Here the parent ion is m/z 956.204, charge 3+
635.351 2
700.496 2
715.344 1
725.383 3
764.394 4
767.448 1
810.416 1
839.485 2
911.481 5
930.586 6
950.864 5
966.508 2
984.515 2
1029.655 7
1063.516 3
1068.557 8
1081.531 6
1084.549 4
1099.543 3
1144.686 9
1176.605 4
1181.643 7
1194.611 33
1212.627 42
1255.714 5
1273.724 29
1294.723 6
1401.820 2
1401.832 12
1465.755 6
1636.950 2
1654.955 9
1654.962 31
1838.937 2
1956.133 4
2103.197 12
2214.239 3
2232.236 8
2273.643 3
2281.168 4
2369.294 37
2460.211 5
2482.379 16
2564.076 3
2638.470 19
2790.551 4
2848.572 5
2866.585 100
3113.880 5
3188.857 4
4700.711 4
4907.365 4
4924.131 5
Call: IDGVLHEFSTIPGVKEDVTEIILTLK, very high
Molecular formula: C131H216N30O41; Monoisotopic mass: 2865.5739 Da; Explained intensity: 76%; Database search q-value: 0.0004; Source protein: DNA-directed RNA polymerase subunit alpha (rpoA, Q18CI5)
Fragment ions:
b6+: 635.351
y6+: 700.496
b7+: 764.394
y8+: 930.586
y9+: 1029.655
b10-H2O+: 1081.531
b10+: 1099.543
y10+: 1144.686
b11-H2O+: 1194.611
b11+: 1212.627
y11-H2O+: 1255.714
y11+: 1273.724
y12+: 1401.820
b14+: 1465.755
y15-H2O+: 1636.950
y15+: 1654.962
y18+: 1956.133
y19+: 2103.197
y20-H2O+: 2214.239
y20+: 2232.236
y21+: 2369.294
y22+: 2482.379
y24+: 2638.470
parent+: 2866.585

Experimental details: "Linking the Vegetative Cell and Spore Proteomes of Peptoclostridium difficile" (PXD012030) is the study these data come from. Species: Clostridioides difficile 630. The sample: strain: 630; method: 15N metabolic labelling; ZIC-HILIC fractionation; nanoLC FT-ICR MS/MS. The peptides result from digestion with trypsin.